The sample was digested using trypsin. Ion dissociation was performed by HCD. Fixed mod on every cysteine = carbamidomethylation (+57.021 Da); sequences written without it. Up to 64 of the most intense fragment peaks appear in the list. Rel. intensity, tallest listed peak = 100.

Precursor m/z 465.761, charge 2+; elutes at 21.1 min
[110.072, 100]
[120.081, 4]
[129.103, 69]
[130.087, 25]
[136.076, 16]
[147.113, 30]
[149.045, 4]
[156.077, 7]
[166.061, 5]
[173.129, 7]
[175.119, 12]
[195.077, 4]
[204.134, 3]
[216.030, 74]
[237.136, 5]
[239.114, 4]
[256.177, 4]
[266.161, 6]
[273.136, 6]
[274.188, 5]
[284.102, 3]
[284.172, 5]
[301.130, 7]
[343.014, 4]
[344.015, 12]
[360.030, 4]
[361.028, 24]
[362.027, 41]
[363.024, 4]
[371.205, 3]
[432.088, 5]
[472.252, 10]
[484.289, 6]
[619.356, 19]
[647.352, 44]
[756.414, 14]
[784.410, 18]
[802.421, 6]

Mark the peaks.
147.113 [y1 +K]; 284.172 [y2 +H]; 256.177 [b2 +VR]; 371.205 [b3 +D]; 484.289 [b4 +L]; 647.352 [b5 +Y]; 784.410 [b6 +H]; 129.103 [y1-H2O]; 130.087 [y1-NH3]; 266.161 [y2-H2O]; 619.356 [a5]; 756.414 [a6]; 273.136 [internal-YH-CO]; 301.130 [internal-YH]; 110.072 [imm H]; 136.076 [imm Y]

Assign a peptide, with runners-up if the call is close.
VRDLYHK
Reliability: 0.95

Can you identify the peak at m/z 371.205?
m/z 371.205 is labelled b3, which refers to the first 3 residues (VRD), charge 1+.

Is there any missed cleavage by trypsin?
Cleavage did not occur after R2; the total is 1.

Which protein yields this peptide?
Symplekin (SYMPK, Q92797, Homo sapiens), residues 877 to 883; number of other genes with the same peptide: 4.

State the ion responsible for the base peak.
Ion: imm H. m/z: 110.072. Corresponds to the immonium ion of histidine.